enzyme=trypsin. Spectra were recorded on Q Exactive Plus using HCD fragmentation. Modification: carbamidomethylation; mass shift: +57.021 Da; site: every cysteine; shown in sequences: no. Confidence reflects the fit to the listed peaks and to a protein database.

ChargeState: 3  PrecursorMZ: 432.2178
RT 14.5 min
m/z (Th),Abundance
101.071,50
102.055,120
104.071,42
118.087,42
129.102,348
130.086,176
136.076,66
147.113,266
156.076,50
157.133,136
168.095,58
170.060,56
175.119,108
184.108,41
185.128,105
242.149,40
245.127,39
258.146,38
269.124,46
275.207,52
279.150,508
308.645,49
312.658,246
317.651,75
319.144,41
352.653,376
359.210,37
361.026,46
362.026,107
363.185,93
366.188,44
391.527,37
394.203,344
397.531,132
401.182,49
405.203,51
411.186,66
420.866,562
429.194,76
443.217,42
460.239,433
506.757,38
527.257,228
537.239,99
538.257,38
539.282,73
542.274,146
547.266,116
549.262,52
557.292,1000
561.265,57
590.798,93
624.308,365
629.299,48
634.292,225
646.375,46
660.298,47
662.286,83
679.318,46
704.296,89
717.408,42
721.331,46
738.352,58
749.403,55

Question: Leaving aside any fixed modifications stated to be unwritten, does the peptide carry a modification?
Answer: Negative.

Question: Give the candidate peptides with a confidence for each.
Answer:
1) NPARPSDPPSEK	0.99

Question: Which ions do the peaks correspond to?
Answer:
557.292: y5
279.150: y5²⁺
460.239: y4
624.308: int PARPSD
129.102: y1-H2O
394.203: y11³⁺
147.113: y1
130.086: y1-NH3
542.274: y10²⁺
102.055: imm E
363.185: y3
590.798: y11²⁺
539.282: y5-H2O
411.186: int PPSE
738.352: b7
721.331: b7-NH3
443.217: y4-NH3
184.108: a2
506.757: y9²⁺
258.146: y2-H2O